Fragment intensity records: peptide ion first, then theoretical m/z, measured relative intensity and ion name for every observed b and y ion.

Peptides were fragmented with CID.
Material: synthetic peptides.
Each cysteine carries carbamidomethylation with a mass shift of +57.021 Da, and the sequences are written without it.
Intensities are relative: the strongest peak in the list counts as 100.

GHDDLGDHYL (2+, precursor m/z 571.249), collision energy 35
[195.088, 23.50][b2] [295.165, 15.39][y2] [298.127, 0.40][b6++] [310.115, 7.83][b3] [355.641, 1.27][b7++] [359.182, 0.82][y6++]
[424.170, 70.46][b8++] [425.142, 13.60][b4] [432.224, 11.71][y3] [474.209, 7.25][y8++] [505.702, 100.00][b9++] [538.226, 21.00][b5]
[542.738, 9.03][y9++] [547.251, 4.46][y4] [595.247, 3.20][b6] [604.273, 18.95][y5] [710.274, 20.42][b7] [717.357, 22.55][y6]
[832.384, 15.83][y7] [847.333, 36.65][b8] [947.411, 51.81][y8] [1010.396, 1.18][b9]

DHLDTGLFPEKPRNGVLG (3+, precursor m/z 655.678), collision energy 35
[189.123, 1.16][y2] [241.106, 0.35][b4++] [253.093, 18.60][b2] [288.192, 0.26][y3] [308.182, 0.43][y6++] [320.140, 1.50][b6++]
[345.213, 0.71][y4] [366.177, 9.40][b3] [420.756, 6.22][y8++] [450.217, 1.84][b8++] [459.256, 1.32][y5] [481.204, 5.85][b4]
[485.277, 1.62][y9++] [498.743, 2.09][b9++] [533.804, 40.94][y10++] [563.264, 3.10][b10++] [582.252, 10.47][b5] [607.338, 10.93][y11++]
[615.357, 6.17][y6] [627.312, 22.24][b11++] [639.273, 10.38][b6] [663.880, 1.30][y12++] [675.838, 1.08][b12++] [692.391, 9.13][y13++]
[712.410, 28.56][y7] [742.915, 27.78][y14++] [752.357, 17.59][b7] [800.428, 59.52][y15++] [810.910, 2.36][b14++] [839.421, 3.10][b15++]
[840.505, 5.59][y8] [856.970, 100.00][y16++] [888.955, 4.92][b16++] [899.426, 21.44][b8] [925.500, 1.91][y17++] [945.497, 10.85][b17++]
[969.548, 3.84][y9] [996.479, 1.08][b9] [1066.600, 17.00][y10] [1125.521, 2.27][b10] [1213.669, 1.39][y11] [1253.616, 0.30][b11]
[1326.753, 0.05][y12] [1383.774, 0.09][y13]

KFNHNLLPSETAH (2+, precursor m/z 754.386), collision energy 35
[227.114, 1.92][y2] [276.171, 0.28][b2] [321.148, 0.39][y6++] [328.162, 4.63][y3] [390.214, 1.53][b3] [434.232, 0.25][y8++]
[434.245, 0.25][b7++] [457.204, 2.09][y4] [482.772, 0.62][b8++] [491.254, 0.36][y9++] [526.288, 2.46][b9++] [527.273, 7.39][b4]
[544.236, 4.15][y5] [559.783, 3.59][y10++] [590.809, 2.89][b10++] [616.805, 5.11][y11++] [641.289, 100.00][y6] [641.315, 100.00][b5]
[641.333, 100.00][b11++] [676.852, 11.15][b12++] [690.339, 21.58][y12++] [867.457, 88.33][y8] [867.484, 88.33][b7] [964.536, 3.59][b8]
[981.500, 13.60][y9] [1051.568, 1.35][b9] [1118.559, 6.04][y10] [1180.611, 9.17][b10] [1232.602, 2.42][y11] [1281.659, 5.18][b11]
[1352.696, 37.23][b12] [1379.670, 0.95][y12]

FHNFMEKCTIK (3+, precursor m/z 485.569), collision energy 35
[147.113, 13.81][y1] [181.126, 3.59][y3++] [200.092, 3.77][b3++] [260.197, 10.66][y2] [261.141, 13.37][y4++] [273.627, 2.08][b4++]
[285.135, 57.64][b2] [325.189, 11.91][y5++] [339.147, 13.04][b5++] [361.245, 6.79][y3] [389.710, 7.49][y6++] [399.178, 10.46][b3]
[455.230, 16.95][y7++] [521.275, 20.66][y4] [528.764, 16.90][y8++] [546.246, 11.93][b4] [547.731, 8.94][b8++] [585.786, 100.00][y9++]
[598.255, 26.34][b9++] [649.370, 14.95][y5] [654.315, 95.53][y10++] [677.286, 15.60][b5] [778.413, 7.17][y6] [806.329, 18.38][b6]
[909.453, 6.15][y7] [934.424, 2.78][b7] [1056.522, 0.88][y8] [1094.455, 0.38][b8] [1170.565, 0.41][y9]

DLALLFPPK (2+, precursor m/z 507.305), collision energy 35
[147.113, 2.67][y1] [229.118, 30.35][b2] [244.166, 28.27][y2] [300.155, 34.45][b3] [301.189, 3.34][y5++] [341.218, 100.00][y3]
[357.731, 2.60][y6++] [393.250, 10.68][y7++] [413.239, 43.51][b4] [488.287, 79.05][y4] [526.324, 47.19][b5] [601.371, 55.52][y5]
[673.392, 87.60][b6] [714.455, 39.94][y6] [770.445, 31.76][b7] [785.492, 60.94][y7] [867.497, 13.50][b8] [898.576, 0.15][y8]

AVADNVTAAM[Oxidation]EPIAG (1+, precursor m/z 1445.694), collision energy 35
[471.220, 0.69][b5] [486.256, 1.14][y5] [570.288, 2.57][b6] [633.291, 4.17][y6] [671.336, 2.88][b7] [704.328, 12.57][y7]
[742.373, 10.21][b8] [775.365, 11.58][y8] [813.410, 14.79][b9] [876.413, 15.98][y9] [960.445, 21.00][b10] [975.482, 2.80][y10]
[1089.488, 100.00][b11] [1089.525, 100.00][y11] [1186.541, 2.52][b12] [1204.551, 2.53][y12] [1275.589, 4.24][y13] [1299.625, 36.57][b13]
[1370.662, 77.64][b14] [1374.657, 0.28][y14]

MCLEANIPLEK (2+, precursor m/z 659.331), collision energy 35
[276.155, 2.50][y2] [292.078, 21.03][b2] [300.192, 0.06][y5++] [357.213, 0.60][y6++] [389.239, 2.08][y3] [392.732, 0.15][y7++]
[405.162, 12.23][b3] [457.253, 0.70][y8++] [486.292, 100.00][y4] [513.795, 2.19][y9++] [534.205, 11.49][b4] [593.810, 15.48][y10++]
[599.376, 10.16][y5] [605.242, 7.83][b5] [713.419, 18.44][y6] [719.285, 4.84][b6] [784.456, 32.03][y7] [832.369, 43.60][b7]
[913.499, 42.33][y8] [929.422, 1.17][b8] [1026.583, 55.76][y9] [1042.506, 2.22][b9] [1171.549, 6.59][b10] [1186.614, 3.30][y10]